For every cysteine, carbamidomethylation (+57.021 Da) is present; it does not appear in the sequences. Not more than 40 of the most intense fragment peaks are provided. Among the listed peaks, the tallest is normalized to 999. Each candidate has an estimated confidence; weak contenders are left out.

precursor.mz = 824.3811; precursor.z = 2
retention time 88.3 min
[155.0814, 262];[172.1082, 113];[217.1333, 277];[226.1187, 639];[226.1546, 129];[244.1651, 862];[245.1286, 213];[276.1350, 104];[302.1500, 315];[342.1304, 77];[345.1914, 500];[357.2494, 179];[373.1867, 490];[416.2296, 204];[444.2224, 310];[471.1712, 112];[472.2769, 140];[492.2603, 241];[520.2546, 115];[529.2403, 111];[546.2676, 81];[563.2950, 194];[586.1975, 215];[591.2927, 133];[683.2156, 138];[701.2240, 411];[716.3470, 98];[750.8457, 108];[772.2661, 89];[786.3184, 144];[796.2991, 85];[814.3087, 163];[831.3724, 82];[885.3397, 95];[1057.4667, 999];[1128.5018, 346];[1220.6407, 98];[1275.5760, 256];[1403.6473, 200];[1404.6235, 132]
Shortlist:
- FPGAFAPEDEDDLPK [near certain, 99%]
PTMs: none; Formula: C75H106N16O26; Calculated mass: 1646.7464 Da; Explained intensity: 84%; Backbone bonds with an ion: 11 of 14; Species: Cupriavidus metallidurans; Measured neutral mass: 1646.748 Da; Stretches of unproven order: P7-E8, E10-D11, P14-K15
What each peak is: {"y2": 244.17, "y3": 357.25, "y4": 472.28, "y6": 716.35, "y7": 831.37, "y9": 1057.47, "y9++": 529.24, "y10": 1128.50, "y11": 1275.58, "y14++": 750.85, "b2": 245.13, "b3": 302.15, "b4": 373.19, "b5": 520.25, "b6": 591.29, "y2-H2O": 226.15, "a2": 217.13, "a4": 345.19, "a5": 492.26, "a6": 563.30, "internal-PG": 155.08, "internal-PGA": 226.12, "internal-GAF": 276.14, "internal-PED": 342.13, "internal-PGAFA": 444.22, "internal-PEDE": 471.17, "internal-PEDED": 586.20, "internal-PEDEDD": 701.22}

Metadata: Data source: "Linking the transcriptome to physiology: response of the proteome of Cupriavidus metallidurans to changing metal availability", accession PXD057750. The biological material was derived from Cupriavidus metallidurans CH34. Recorded for this sample: medium: Tris-buffered mineral salt medium with sodium gluconate. The sample was digested using trypsin. The measurements used Orbitrap Exploris 480 as the mass spectrometer and HCD for fragmentation.